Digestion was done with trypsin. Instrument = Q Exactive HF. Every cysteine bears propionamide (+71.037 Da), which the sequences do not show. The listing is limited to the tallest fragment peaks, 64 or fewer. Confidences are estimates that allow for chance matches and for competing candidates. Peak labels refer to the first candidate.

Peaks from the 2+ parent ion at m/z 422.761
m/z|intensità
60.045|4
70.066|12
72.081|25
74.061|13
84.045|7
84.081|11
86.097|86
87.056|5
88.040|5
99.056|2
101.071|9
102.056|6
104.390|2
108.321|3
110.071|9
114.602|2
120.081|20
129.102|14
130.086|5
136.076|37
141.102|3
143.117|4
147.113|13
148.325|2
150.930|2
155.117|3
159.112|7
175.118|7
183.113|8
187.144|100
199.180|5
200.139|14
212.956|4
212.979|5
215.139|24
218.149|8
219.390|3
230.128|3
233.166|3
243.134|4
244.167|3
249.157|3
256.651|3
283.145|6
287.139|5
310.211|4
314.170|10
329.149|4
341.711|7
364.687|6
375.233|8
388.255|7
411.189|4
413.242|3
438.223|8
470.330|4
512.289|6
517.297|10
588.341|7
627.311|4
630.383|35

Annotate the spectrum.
[(72.081, "imm. V"), (74.061, "a1"), (84.045, "imm. E-H2O"), (84.081, "imm. K-NH3"), (86.097, "imm. L/I"), (102.056, "imm. E"), (129.102, "y1-H2O"), (130.086, "y1-NH3"), (147.113, "y1"), (187.144, "a2"), (200.139, "y2-H2O"), (215.139, "b2"), (218.149, "y2"), (243.134, "internal LE"), (310.211, "b3-H2O"), (314.170, "internal LEA"), (388.255, "y4"), (413.242, "internal LEAV"), (517.297, "y5"), (630.383, "y6")]

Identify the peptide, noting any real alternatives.
TLLEAVAK (0.99)

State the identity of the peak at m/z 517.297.
The ion y5 accounts for m/z 517.297: the last 5 residues (EAVAK), charge 1+.

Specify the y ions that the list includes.
y1, y2, y4, y5 and y6.